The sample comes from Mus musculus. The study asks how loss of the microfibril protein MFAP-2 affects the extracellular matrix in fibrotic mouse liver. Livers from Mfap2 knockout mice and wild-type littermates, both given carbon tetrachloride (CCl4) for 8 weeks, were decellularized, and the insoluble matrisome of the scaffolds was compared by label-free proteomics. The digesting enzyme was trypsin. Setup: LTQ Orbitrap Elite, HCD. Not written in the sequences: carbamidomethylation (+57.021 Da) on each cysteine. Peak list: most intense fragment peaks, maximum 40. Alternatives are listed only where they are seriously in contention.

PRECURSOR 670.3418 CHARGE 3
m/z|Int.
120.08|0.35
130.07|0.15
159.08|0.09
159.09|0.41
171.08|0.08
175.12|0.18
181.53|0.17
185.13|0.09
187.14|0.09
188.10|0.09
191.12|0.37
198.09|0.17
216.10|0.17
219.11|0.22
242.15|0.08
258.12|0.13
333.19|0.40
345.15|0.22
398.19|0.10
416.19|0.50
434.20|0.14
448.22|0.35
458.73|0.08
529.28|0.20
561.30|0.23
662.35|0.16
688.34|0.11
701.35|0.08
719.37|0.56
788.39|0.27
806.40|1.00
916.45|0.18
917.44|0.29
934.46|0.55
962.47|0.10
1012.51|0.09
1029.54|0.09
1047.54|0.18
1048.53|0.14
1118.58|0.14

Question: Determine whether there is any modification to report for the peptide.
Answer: None.

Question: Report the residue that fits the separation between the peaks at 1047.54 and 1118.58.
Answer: With a residue mass of 71.04, alanine (A) matches the gap of 71.04.

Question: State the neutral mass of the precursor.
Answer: 2008.004 Da, calculated as (m/z − 1.00728) × 3.

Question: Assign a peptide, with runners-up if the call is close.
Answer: AFNTISAWALQSGTLDASR
Confidence: confident, 99%

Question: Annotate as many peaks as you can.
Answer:
y(1)	175.12
y(3)	333.19
y(4)	448.22
y(5)	561.30
y(6)	662.35
y(7)	719.37
y(8)	806.40
y(9)	934.46
y(10)	1047.54
y(11)	1118.58
b(2)	219.11
b(4)	434.20
b(9)	962.47
y(4)-NH3^2+	216.10
y(7)-H2O	701.35
y(8)-H2O	788.39
y(9)-H2O	916.45
y(9)-NH3	917.44
y(9)-H2O^2+	458.73
y(10)-H2O	1029.54
b(4)-H2O	416.19
b(5)-H2O	529.28
a(2)	191.12
int(SA)	159.08
int(AL)	185.13
int(LQ)	242.15
int(AW)	258.12
int(SAW)	345.15
Imm-F	120.08
Imm-W	159.09

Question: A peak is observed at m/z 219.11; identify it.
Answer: m/z 219.11 is identified as b(2), representing the first 2 residues (AF), charge 1+.